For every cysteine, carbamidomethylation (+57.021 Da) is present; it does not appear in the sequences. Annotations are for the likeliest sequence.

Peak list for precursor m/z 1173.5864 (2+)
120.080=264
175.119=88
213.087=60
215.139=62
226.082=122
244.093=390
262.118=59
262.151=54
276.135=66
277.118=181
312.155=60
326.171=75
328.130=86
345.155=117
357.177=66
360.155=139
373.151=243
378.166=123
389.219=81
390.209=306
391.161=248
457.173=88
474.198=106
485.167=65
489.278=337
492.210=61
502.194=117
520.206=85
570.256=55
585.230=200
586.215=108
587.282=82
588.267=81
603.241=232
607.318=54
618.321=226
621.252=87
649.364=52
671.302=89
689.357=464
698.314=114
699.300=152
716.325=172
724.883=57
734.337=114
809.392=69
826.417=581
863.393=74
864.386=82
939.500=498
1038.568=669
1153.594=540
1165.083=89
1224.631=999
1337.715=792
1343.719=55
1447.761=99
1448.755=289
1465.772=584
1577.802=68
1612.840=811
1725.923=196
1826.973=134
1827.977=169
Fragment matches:
m/z 175.119: y1
m/z 262.151: y2
m/z 390.209: y4
m/z 489.278: y5
m/z 618.321: y6
m/z 689.357: y7
m/z 826.417: y8
m/z 939.500: y9
m/z 1038.568: y10
m/z 1153.594: y11
m/z 1224.631: y12
m/z 1337.715: y13
m/z 1465.772: y14
m/z 1612.840: y15
m/z 1725.923: y16
m/z 1826.973: y17
m/z 244.093: b2
m/z 391.161: b3
m/z 520.206: b4
m/z 621.252: b5
m/z 734.337: b6
m/z 809.392: y8-NH3
m/z 1447.761: y14-H2O
m/z 1448.755: y14-NH3
m/z 724.883: y14-NH3++
m/z 226.082: b2-H2O
m/z 373.151: b3-H2O
m/z 502.194: b4-H2O
m/z 603.241: b5-H2O
m/z 716.325: b6-H2O
m/z 863.393: b7-H2O
m/z 492.210: a4
m/z 1165.083: p-NH3++
m/z 215.139: int. TL
m/z 262.118: int. NF
m/z 276.135: int. FQ
m/z 277.118: int. FE
m/z 357.177: int. AEVG
m/z 360.155: int. FET-H2O
m/z 378.166: int. FET
m/z 389.219: int. LFQ
m/z 120.080: imm. F
m/z 1827.977: y17 13C
Potential peptides:
- ENFETLFQLADVLHAEVGASR | 0.99
Monoisotopic mass: 2345.1652 Da
Mass error: -3.0 ppm
Explained intensity: 86%
Backbone bonds with an ion: 18 of 20
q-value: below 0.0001
Observed mass: 2345.158 Da
Residues the ladder does not order: E1-N2, G18-A19

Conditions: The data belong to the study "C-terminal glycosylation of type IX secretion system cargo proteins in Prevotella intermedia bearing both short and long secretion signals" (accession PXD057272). The specimen is from Prevotella intermedia ATCC 25611 = DSM 20706. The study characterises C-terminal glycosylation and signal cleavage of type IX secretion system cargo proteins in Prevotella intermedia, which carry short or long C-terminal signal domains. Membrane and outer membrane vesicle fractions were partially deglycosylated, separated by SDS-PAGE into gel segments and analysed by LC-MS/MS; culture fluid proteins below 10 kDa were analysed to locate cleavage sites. The sample: strain: ATCC 25611; medium: brain-heart infusion and tryptic soy broth with hemin, vitamin K and cysteine; time: 24 h growth. The enzyme used for digestion was trypsin. Data acquired on Orbitrap Fusion Lumos.